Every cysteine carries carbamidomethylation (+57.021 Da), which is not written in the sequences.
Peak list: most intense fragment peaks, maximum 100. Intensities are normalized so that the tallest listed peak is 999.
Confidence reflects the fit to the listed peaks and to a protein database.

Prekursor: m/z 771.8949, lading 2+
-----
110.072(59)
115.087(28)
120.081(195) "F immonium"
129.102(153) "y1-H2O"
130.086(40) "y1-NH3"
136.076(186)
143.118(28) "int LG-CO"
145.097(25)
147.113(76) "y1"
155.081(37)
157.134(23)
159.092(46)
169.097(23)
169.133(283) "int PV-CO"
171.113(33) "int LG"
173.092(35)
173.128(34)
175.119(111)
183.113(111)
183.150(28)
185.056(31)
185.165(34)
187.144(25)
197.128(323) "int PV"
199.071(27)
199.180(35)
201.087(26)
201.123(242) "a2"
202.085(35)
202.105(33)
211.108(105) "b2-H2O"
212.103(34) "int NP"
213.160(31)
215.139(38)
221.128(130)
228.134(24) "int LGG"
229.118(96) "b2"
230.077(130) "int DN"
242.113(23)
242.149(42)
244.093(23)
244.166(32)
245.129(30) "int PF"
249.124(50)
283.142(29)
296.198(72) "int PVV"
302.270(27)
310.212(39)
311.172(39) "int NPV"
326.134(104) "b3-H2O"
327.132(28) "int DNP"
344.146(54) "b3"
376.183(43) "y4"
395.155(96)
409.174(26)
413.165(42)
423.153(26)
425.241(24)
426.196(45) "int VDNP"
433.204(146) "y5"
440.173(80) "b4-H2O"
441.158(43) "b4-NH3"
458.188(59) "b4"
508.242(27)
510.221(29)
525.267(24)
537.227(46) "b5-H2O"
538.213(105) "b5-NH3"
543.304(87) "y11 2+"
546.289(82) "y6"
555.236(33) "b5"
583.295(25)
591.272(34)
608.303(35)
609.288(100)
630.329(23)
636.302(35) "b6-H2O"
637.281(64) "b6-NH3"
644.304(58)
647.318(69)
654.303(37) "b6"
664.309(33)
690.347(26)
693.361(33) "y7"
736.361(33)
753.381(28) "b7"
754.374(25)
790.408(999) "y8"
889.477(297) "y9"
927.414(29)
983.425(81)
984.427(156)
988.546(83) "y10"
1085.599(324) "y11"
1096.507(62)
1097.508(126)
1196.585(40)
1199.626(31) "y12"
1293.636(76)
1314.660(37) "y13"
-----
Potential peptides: {"EVDNPVVPFLGGGDK": 0.99}
PTMs: none; Monoisotopic mass: 1541.7726 Da; Mass error: +1.7 ppm; Bond coverage: 11 of 14; From protein: Photosystem II 12 kDa extrinsic protein (PSB, D7G9E0); Location: 66-80; Measured neutral mass: 1541.775 Da; Specificity: one end was not made by the enzyme

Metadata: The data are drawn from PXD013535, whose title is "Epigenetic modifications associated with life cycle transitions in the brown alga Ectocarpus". organism=Ectocarpus siliculosus. Recorded for this sample: strain: Ec32; material: histones from isolated nuclei; extract: acid-extracted histones, SDS-PAGE gel band, protease digest. The digesting enzyme was trypsin. Acquired on Q Exactive HF-X with HCD.